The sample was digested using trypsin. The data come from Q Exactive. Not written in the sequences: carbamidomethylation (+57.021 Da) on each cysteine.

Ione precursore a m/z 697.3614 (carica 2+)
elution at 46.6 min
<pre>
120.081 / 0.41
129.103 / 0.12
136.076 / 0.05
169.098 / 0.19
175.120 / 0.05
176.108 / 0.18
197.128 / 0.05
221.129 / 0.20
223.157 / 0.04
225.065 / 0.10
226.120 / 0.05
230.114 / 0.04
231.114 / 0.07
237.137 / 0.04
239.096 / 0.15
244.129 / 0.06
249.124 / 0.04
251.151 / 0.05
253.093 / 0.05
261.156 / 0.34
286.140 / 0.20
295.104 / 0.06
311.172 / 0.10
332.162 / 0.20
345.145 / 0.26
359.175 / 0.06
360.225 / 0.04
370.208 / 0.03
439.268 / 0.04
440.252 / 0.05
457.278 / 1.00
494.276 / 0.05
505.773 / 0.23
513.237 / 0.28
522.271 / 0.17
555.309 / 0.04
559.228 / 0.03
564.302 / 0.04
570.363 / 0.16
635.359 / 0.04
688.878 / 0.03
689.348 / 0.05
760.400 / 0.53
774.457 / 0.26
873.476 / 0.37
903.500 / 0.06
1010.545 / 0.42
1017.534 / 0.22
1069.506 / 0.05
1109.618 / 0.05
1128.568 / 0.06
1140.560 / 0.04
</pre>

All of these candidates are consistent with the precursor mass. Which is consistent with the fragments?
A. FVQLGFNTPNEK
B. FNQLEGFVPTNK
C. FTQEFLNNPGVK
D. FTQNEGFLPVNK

(D)
Matched b and y ions by option: 0 for A, 1 for B, 2 for C and 8 for D.

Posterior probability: 0.99
Annotated peaks: 261.156 is y(2), 360.225 is y(3), 457.278 is y(4), 570.363 is y(5), 774.457 is y(7), 903.500 is y(8), 1017.534 is y(9), 249.124 is b(2), 129.103 is y(1)-H2O, 244.129 is y(2)-NH3, 439.268 is y(4)-H2O, 440.252 is y(4)-NH3, 1128.568 is y(10)-NH3, 564.302 is y(10)-H2O^2, 231.114 is b(2)-H2O, 359.175 is b(3)-H2O, 221.129 is a(2), 197.128 is int(PV), 230.114 is int(TQ), 311.172 is int(PVN), 120.081 is imm F
Likely co-fragmented peptide: DGLVHISQLAADR [z=2] - 175.120 is y(1), 286.140 is b(3), 522.271 is b(5), 760.400 is y(7), 873.476 is y(8), 1010.545 is y(9)